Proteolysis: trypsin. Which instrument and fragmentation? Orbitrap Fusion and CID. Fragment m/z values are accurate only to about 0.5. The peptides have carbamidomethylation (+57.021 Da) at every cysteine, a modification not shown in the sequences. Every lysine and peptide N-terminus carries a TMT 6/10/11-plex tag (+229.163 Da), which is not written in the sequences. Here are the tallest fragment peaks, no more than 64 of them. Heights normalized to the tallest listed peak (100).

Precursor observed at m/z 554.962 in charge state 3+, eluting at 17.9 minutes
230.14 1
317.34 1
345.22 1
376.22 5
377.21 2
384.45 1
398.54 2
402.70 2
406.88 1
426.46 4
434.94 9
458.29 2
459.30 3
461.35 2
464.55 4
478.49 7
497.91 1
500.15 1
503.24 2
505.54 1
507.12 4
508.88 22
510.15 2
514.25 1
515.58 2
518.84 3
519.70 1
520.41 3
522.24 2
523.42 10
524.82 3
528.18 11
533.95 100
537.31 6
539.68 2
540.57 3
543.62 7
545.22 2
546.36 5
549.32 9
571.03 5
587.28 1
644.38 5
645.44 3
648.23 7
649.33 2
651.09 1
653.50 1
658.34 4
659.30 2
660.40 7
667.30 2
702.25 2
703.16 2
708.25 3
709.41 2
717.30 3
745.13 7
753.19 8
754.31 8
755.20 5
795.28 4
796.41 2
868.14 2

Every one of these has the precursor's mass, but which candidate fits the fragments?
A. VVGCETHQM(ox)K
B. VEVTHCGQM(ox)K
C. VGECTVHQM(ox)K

Choice B, VEVTHCGQM(ox)K. The b and y ion matches total 8 for A, 15 for B and 7 for C.

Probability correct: 99%
Peak assignments: y1 = 376.22, y5 2+ = 434.94, y6 2+ = 503.24, y2 = 523.42, precursor-H2O 3+ = 549.32, b9 2+ = 644.38, b4 = 658.34, b4 isotope = 659.30, y4 = 708.25, b5 = 795.28, b5 isotope = 796.41